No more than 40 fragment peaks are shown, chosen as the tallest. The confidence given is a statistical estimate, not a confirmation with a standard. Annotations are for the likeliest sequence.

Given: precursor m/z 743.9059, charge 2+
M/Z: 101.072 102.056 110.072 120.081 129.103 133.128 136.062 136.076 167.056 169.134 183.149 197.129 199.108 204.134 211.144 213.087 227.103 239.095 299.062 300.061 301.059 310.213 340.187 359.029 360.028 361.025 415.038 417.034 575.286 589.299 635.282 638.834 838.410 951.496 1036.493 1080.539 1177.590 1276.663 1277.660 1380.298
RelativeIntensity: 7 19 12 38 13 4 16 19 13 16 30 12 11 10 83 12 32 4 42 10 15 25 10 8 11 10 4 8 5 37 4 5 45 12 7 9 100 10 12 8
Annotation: y(10) 1177.590; b(2) 211.144; y(7) 838.410; imm. F 120.081; y(10)++ 589.299; internal PE 227.103; a(2) 183.149; b(3) 310.213; imm. E 102.056; internal PV-CO 169.134; y(1)-H2O 129.103; internal PD 213.087; y(11) M+1 1277.660; y(8) 951.496; internal PV 197.129; internal PE-CO 199.108; y(2) 204.134; internal PEL 340.187; y(11) 1276.663; y(9) 1080.539; imm. Q 101.072; y(11)++ 638.834; internal PDFFQ 635.282
Sequence: LPVPELPDFFQGK
Estimated probability: 0.99
Close rivals: none in contention
Precursor error: +7.0 ppm; Matched intensity: 74%; Bond coverage: 6 of 12; Protein: DNA repair protein XRCC1 (XRCC1, P18887); Residues: 534-546; Protein's organism: Homo sapiens; Neutral mass: 1485.797 Da; Order not fixed by the main ion series: L1-P2, P7-Q11, G12-K13

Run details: Sample species: Homo sapiens. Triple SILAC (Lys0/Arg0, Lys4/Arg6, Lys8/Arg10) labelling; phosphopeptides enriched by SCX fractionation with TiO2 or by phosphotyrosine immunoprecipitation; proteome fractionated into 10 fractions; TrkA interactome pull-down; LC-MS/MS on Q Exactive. The sample: strain: SH-SY5Y; material: cells; genotype: tetracycline-inducible TrkA expression, induced; treatment: NGF, unstimulated control (SILAC mix); method: Q Exactive, triple SILAC labelling; extract: phosphopeptides, SCX fractionation and TiO2 enrichment; silac time points: 0, 10, 45 min; fraction: SCX S07_S08. Dissociation method: HCD.